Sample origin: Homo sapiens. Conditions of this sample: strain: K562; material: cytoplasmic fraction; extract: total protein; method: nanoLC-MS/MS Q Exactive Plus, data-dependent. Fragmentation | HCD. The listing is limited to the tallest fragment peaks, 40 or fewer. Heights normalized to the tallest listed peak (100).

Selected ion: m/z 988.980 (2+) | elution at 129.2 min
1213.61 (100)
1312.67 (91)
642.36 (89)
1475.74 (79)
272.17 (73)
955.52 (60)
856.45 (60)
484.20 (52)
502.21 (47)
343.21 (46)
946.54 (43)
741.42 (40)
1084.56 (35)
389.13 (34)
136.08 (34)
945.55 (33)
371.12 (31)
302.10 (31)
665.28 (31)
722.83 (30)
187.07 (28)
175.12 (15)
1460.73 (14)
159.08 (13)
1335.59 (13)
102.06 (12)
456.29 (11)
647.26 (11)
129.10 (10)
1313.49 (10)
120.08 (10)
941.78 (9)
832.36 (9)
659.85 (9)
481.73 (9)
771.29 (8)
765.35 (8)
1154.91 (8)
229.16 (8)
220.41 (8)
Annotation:
175.12,y1
272.17,y2
343.21,y3
456.29,y4
642.36,y6
741.42,y7
856.45,y8
955.52,y9
1084.56,y10
1213.61,y11
1312.67,y12
1475.74,y13
187.07,b2
302.10,b3
389.13,b4
502.21,b5
665.28,b6
1335.59,b12
371.12,b4-H2O
484.20,b5-H2O
647.26,b6-H2O
159.08,a2
102.06,imm(E)
136.08,imm(Y)
Best match: DADSLYVEEVDVGEIAPR, probability 0.99
Elemental formula: C85H133N21O33
Cleavages seen: 15 of 17
Protein's organism: Homo sapiens
Measured neutral mass: 1975.945 Da